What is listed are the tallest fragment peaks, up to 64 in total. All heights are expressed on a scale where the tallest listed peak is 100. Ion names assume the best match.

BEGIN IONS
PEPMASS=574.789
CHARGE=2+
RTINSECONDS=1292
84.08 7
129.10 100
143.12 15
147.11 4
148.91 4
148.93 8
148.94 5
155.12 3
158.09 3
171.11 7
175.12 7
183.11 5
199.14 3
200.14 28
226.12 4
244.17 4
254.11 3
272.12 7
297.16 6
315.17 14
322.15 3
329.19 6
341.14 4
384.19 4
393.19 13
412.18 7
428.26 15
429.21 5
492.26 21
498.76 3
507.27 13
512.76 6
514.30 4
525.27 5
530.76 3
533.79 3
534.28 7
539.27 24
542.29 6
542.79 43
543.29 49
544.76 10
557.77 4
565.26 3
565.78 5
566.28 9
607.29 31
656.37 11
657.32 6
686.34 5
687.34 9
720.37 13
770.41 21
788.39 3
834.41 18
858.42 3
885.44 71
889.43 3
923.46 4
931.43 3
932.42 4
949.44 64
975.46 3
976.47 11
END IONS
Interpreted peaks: 84.08 (imm. K-NH3) | 158.09 (y1-NH3+) | 175.12 (y1+) | 183.11 (b2-NH3+) | 200.14 (b2+) | 297.16 (b3-H2O+) | 315.17 (b3+) | 322.15 (y2+) | 329.19 (y3-CH4SO+) | 393.19 (y3+) | 412.18 (b4-NH3+) | 428.26 (y4-CH4SO+) | 429.21 (b4+) | 492.26 (y4+) | 507.27 (y9-CH4SO++) | 514.30 (a5+) | 525.27 (b5-NH3+) | 530.76 (y9-NH3++) | 539.27 (y9++) | 542.29 (b5+) | 542.79 (prec-CH4SO++) | 543.29 (y5-CH4SO+) | 565.78 (prec-H2O++) | 566.28 (prec-NH3++) | 607.29 (y5+) | 656.37 (y6-CH4SO+) | 657.32 (b6+) | 720.37 (y6+) | 770.41 (y7-CH4SO+) | 834.41 (y7+) | 885.44 (y8-CH4SO+) | 931.43 (y8-H2O+) | 949.44 (y8+)
Leading candidate: AKDNLDVAM[Oxidation]R, almost certain
Modified residues: oxidation on M9
Molecular formula: C46H81N15O17S
Theoretical neutral mass: 1147.5656 Da
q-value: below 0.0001
Residues whose order the peaks leave open: none

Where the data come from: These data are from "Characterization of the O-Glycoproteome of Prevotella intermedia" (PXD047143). Species sampled: Prevotella intermedia ATCC 25611 = DSM 20706. Sample details: strain: ATCC 25611. Cleavage enzyme: trypsin. MS instrument: Orbitrap Fusion Lumos.